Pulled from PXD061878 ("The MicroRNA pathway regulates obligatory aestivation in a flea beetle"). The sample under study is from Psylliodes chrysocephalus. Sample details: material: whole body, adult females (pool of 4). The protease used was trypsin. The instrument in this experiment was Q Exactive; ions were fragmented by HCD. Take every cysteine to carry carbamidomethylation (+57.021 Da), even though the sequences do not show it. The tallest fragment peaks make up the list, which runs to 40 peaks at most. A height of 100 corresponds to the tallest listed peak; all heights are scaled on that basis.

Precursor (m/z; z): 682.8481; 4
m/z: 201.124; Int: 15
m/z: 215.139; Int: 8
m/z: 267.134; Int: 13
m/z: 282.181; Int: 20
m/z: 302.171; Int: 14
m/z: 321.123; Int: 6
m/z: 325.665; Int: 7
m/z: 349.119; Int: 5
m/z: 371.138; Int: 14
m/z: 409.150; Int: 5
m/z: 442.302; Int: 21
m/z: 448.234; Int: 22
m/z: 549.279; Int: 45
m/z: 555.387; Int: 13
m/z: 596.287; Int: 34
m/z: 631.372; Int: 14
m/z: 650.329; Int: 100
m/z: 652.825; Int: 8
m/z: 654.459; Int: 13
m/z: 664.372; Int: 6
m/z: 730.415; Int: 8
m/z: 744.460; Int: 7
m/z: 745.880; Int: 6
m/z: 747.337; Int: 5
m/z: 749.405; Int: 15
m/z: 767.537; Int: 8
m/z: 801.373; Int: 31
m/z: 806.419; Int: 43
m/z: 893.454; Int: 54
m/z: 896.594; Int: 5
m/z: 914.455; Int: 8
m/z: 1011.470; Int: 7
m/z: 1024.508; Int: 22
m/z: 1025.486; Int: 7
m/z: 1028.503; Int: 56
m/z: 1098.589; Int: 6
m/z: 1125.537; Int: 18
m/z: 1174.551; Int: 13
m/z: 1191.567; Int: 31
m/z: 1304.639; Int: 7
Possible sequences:
1) IPAPSYGDLNYLVSLTMSGVTTCLR (prob. 0.99)
Theoretical neutral mass: 2727.3612 Da
Share of listed intensity explained: 72%
Bond coverage: 14 of 24
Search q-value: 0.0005
From protein: Tubulin beta chain (PSYICH_LOCUS1766, A0A9P0CFZ7)
Position in protein: 217-241
Precursor neutral mass: 2727.363 Da
Fragment annotation: y5 at 650.33; b10 at 1028.50; y8 at 893.45; y4 at 549.28; y7 at 806.42; b11 at 1191.57; b8 at 801.37; y9 at 1024.51; y3 at 448.23; b3 at 282.18; y10 at 1125.54; y6 at 749.41; int SL at 201.12; int SLT at 302.17; b11-NH3 at 1174.55; int LT at 215.14; b9 at 914.46; b10-NH3 at 1011.47; y5++ at 325.67; b12 at 1304.64